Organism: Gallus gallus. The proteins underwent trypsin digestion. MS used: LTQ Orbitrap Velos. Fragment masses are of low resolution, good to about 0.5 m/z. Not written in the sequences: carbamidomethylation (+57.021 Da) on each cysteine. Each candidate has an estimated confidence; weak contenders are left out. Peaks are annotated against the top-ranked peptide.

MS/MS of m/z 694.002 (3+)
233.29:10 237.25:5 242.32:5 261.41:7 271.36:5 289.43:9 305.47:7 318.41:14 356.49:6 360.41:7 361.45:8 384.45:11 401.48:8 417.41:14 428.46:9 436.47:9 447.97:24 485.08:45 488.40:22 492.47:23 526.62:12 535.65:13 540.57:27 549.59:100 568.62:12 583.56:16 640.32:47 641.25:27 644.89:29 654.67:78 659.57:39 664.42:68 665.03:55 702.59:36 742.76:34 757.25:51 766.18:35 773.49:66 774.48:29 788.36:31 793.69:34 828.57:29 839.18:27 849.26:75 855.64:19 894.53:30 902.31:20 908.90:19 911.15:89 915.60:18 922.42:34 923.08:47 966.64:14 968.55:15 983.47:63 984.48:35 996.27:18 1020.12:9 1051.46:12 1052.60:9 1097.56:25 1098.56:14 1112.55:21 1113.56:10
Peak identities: 237.25: y(2) | 384.45: y(3) or b(4)-NH3 | 401.48: b(4) | 428.46: b(8)++ | 485.08: b(9)++ | 488.40: a(5) | 540.57: b(10)-H2O++ | 549.59: b(10)++ | 654.67: b(12)++ | 773.49: y(6) | 774.48: y(6) M+1 | 849.26: b(15)++ | 855.64: b(8) | 922.42: b(16)++ | 968.55: b(9) | 983.47: y(8) | 984.48: y(8) M+1 | 996.27: b(17)++ | 1097.56: b(10) | 1098.56: b(10) M+1 | 1112.55: y(9) | 1113.56: y(9) M+1
First choice: TNGKDPELLEPIPYEFM(+15.99)A
Confidence in the match: 0.99
Other contenders: none close
Molecular formula: C94H142N20O31S | Share of listed intensity explained: 42% | Backbone bonds with an ion: 8 of 17 | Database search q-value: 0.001 | Source protein: Large ribosomal subunit protein eL21 (RPL21, R4GIQ2) | Location: 143-160 | Order not fixed by the main ion series: T1-K4, D5-L8, P11-I12, P13-E15